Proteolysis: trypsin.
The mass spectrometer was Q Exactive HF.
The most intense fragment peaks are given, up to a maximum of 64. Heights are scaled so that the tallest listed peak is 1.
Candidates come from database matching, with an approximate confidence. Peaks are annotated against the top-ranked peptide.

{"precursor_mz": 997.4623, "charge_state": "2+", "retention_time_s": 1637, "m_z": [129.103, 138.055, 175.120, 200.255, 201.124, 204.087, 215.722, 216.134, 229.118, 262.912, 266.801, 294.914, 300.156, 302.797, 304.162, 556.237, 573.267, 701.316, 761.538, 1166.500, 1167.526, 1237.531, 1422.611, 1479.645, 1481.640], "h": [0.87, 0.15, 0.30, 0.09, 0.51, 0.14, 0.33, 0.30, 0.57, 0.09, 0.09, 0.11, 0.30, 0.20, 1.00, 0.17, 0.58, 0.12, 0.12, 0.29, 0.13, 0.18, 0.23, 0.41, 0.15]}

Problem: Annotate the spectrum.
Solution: 175.12 y(1) +R, 304.16 y(2) +E, 573.27 y(5) +PGD, 701.32 y(6) +Q, 1166.50 y(11), 1237.53 y(12) +A, 1422.61 y(14) +GQ, 1479.65 y(15) +G, 229.12 b(2) +DI, 300.16 b(3) +A, 556.24 y(5)-NH3, 201.12 a(2), 216.13 internal SK

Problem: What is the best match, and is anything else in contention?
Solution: {"DIASKGGQASSGSFQPGDER": "99%"}